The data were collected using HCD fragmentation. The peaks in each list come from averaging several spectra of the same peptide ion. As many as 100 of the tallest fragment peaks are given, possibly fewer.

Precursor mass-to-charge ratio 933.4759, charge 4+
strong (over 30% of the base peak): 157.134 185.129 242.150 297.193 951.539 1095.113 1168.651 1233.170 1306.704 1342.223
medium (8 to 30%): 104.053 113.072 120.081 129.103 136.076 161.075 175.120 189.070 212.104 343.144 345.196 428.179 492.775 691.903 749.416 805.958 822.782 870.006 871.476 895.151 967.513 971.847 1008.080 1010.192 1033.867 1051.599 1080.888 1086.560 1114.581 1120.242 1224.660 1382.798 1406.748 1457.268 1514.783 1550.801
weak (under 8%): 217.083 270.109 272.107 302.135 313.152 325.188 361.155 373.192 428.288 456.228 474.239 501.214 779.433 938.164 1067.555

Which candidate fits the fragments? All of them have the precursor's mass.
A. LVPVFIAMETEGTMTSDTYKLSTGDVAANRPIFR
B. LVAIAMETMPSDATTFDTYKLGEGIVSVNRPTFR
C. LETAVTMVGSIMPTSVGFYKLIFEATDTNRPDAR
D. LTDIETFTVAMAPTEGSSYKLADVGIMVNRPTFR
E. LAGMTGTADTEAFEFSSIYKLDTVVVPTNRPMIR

LAGMTGTADTEAFEFSSIYKLDTVVVPTNRPMIR, option E.

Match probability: 99%
Marked peaks: immonium M (104.053); immonium F (120.081); immonium Y (136.076); a2 (157.134); int GM-CO (161.075); y1 (175.120); b2 (185.129); int GM (189.070); int DT (217.083); b3 (242.150); int TEA (302.135); int PTN (313.152); a4 (345.196); int AGMT (361.155); b4 (373.192); b5-H2O (456.228); b5 (474.239); y8++ (492.775); y12++ (691.903); y13++ (749.416); y20+++ (779.433); y14++ (805.958); y15++ (870.006); y22+++ (871.476); y23+++ (895.151); y24+++ (938.164); y16++ (951.539); y8-NH3 (967.513); y25+++ (971.847); y17++ (1008.080); y26+++ (1010.192); y27+++ (1033.867); y18++ (1051.599); y28+++ (1067.555); y29+++ (1086.560); y19++ (1095.113); y30+++ (1120.242); y20++ (1168.651); y21-NH3++ (1224.660); y21++ (1233.170); y22++ (1306.704); y23++ (1342.223); y12 (1382.798); y24++ (1406.748); y25++ (1457.268); y26++ (1514.783)